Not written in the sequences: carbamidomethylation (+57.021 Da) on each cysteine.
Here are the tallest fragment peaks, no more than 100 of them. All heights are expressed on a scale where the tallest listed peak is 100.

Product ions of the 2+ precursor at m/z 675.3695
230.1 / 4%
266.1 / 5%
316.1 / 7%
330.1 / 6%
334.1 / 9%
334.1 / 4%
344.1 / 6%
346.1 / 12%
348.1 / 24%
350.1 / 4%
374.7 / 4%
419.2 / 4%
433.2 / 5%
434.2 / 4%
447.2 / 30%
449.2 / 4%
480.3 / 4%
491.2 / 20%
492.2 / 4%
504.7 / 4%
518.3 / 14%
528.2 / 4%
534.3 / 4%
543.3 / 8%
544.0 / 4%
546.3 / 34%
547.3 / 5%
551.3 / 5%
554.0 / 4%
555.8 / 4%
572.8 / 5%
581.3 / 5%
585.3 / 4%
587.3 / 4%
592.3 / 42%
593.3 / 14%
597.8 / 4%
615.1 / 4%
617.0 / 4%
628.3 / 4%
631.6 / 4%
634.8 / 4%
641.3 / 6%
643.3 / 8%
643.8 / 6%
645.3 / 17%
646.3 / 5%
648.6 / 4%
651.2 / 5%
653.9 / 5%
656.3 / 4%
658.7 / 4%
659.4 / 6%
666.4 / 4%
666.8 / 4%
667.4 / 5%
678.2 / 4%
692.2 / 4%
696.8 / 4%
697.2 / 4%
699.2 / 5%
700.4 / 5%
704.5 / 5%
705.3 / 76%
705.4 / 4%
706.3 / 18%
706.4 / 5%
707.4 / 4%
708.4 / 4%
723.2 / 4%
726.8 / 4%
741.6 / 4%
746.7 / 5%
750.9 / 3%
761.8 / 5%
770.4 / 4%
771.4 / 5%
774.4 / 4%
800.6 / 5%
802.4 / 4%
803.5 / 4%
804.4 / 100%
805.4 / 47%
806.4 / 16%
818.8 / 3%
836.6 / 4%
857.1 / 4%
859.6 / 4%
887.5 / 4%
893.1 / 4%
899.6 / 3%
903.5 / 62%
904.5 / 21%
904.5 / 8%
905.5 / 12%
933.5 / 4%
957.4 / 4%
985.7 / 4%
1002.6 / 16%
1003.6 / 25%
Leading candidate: LSM(+15.99)VVVLTAMNR [0.99]
Molecular formula: C57H104N16O17S2; Theoretical neutral mass: 1348.7207 Da; Mass error: +2.8 ppm; Share of listed intensity explained: 57%; Bonds covered: 6 of 11; Protein: Amine oxidase (crtP2, A0A455R3Z4); Residues: 391-402
Fragment annotation: y4 at 491.2, y5 at 592.3, y6 at 705.3, y7 at 804.4, y8 at 903.5, y9 at 1002.6, b3 at 348.1, b4 at 447.2, b5 at 546.3, b6 at 645.3, b3-H2O at 330.1, b5-H2O at 528.2, a4 at 419.2, a5 at 518.3, y4 iso1 at 492.2, b5 iso1 at 547.3, y5 iso1 at 593.3, b6 iso1 at 646.3, y7 iso1 at 805.4, y8 iso1 at 904.5

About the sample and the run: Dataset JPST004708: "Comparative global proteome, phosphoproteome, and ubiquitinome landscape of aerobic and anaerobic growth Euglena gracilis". Taxonomy: Euglena gracilis. Sample details: strain: NIES-48; material: cells; treatment: aerobic; medium: nitrogen-free modified Cramer-Myers medium pH 3.5; extract: K-epsilon-GG ubiquitin remnant peptide enrichment; method: timsTOF HT, 60 min gradient, DDA. Cleaved with trypsin. The fragment scans are low resolution (about ±0.5 m/z).